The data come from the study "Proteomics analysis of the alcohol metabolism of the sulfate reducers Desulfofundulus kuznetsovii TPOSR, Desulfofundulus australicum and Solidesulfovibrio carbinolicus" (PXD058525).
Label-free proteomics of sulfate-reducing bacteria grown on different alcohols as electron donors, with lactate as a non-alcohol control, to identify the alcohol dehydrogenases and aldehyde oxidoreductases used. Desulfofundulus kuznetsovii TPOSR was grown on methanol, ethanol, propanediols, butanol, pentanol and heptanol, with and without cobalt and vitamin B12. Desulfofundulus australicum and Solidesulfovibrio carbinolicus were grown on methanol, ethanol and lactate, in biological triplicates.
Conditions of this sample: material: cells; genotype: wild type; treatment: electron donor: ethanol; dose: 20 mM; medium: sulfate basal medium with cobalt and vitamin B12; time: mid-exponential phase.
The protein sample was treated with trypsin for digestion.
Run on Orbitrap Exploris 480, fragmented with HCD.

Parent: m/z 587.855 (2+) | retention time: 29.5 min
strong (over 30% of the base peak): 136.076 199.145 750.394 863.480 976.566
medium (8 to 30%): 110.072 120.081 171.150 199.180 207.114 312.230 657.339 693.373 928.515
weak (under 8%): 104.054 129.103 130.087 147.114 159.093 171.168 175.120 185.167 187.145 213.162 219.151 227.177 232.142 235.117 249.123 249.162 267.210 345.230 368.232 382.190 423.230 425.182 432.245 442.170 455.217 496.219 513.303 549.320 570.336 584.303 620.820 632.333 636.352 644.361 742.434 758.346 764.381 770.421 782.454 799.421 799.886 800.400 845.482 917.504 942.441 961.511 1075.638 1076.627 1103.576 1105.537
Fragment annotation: 120.081 = imm(F); 171.150 = a2; 175.120 = y1; 185.167 = int(VI-CO); 199.145 = b2; 199.180 = int(IL-CO); 213.162 = int(VI); 227.177 = int(IL); 232.142 = y2; 312.230 = b3; 345.230 = y3; 432.245 = y9++; 549.320 = y5; 636.352 = y6; 693.373 = y7; 750.394 = y8; 863.480 = y9; 976.566 = y10; 1075.638 = y11
Match: VVILGGSGFIGR
Conf.: 0.99
Runners-up: none
Mods: none | Intensity explained: 66% | Backbone bonds with an ion: 10 of 11 | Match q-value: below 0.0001 | Neutral mass: 1173.695 Da | Order taken from the database: G8-F9
Likely interfering peptide: YATDAHWFLPHFEK (3+), giving 147.114 = y1; 423.230 = y3; 657.339 = y5; 770.421 = y6; 1103.576 = y8